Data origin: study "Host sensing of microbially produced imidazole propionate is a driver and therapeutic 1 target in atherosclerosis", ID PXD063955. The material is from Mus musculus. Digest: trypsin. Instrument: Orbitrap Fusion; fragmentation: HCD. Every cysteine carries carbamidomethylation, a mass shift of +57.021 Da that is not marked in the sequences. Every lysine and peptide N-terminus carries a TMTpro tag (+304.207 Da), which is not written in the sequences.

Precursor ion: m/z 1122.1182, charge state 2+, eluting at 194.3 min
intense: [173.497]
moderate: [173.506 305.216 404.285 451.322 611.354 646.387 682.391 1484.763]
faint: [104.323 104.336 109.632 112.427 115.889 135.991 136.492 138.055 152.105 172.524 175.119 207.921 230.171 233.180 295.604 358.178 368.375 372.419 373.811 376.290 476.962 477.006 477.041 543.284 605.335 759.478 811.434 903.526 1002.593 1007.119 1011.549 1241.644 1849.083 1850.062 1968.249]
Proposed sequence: VNQIGSVTESLQ[Deamidated]ACK (about even) / VNQIGSVTESIQ[Deamidated]ACK (about even)
Identified fragments (top candidate): 451.322 [y1]; 611.354 [y2]; 682.391 [y3]; 811.434 [y4]; 1011.549 [y6]; 1241.644 [y8]; 1484.763 [y11]; 404.285 [b1]; 646.387 [b3]; 759.478 [b4]; 903.526 [b6]; 1002.593 [b7]; 376.290 [a1]; 305.216 [intact tag]